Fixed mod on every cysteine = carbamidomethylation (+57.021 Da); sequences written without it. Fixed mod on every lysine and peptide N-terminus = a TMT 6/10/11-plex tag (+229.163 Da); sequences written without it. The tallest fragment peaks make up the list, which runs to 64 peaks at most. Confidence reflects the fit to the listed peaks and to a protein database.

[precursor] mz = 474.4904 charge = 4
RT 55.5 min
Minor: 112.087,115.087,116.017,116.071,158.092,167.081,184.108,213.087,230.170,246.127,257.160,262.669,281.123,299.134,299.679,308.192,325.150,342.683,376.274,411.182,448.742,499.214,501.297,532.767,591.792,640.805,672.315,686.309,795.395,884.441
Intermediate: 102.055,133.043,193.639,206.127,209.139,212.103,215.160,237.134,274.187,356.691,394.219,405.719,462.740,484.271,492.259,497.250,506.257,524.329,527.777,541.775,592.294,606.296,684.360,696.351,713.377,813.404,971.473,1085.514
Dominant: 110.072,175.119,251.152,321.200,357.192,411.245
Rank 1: RDPDPNSAECLHVR, probability 0.99
Mods: only the fixed ones
Elemental formula: C75[13C]4H128N25[15N]O26S
Theoretical neutral mass: 1893.9318 Da
Error: +0.3 ppm
Matched intensity: 83%
Backbone bonds with an ion: 13 of 13
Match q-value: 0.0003
Protein: Complement factor I (CFI, A0A3Q1MIF4)
Protein positions: 208-221
Taxon: Bos taurus
Neutral mass: 1893.932 Da
Annotated peaks: y1 +R (175.12), y2 +V (274.19), y3 +H (411.25), y3^2 (206.13), y4 +L (524.33), y4^2 (262.67), y5 +C (684.36), y5^2 (342.68), y6 +E (813.40), y7 +A (884.44), y8 +S (971.47), y9 +N (1085.51), y10^2 +P (591.79), b1^2 +R (193.64), b2 +D (501.30), b2^2 (251.15), b3^2 +P (299.68), b4 +D (713.38), b4^2 (357.19), b5^2 +P (405.72), b6^2 +N (462.74), b7^2 +S (506.26), b8^2 +A (541.78), b9^2 +E (606.30), b10^2 +C (686.31), y1-NH3 (158.09), y2-NH3 (257.16), y3-NH3 (394.22), y6-H2O (795.40), b2-NH3 (484.27), b4-NH3 (696.35), b7-H2O^2 (497.25), b8-H2O^2 (532.77), internal-PN-CO (184.11), internal-HV-CO (209.14), internal-PN (212.10), internal-DP (213.09), internal-HV (237.13), internal-PNS-H2O (281.12), internal-PNS (299.13), internal-CLH (411.18), internal-PNSAE (499.21), imm(E) (102.06), imm(H) (110.07), imm(R-NH3) (112.09), imm(C(cam)) (133.04), intact tag (230.17)

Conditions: Material from Bos taurus was analysed. Proteins were digested with trypsin. Data acquired on Q Exactive.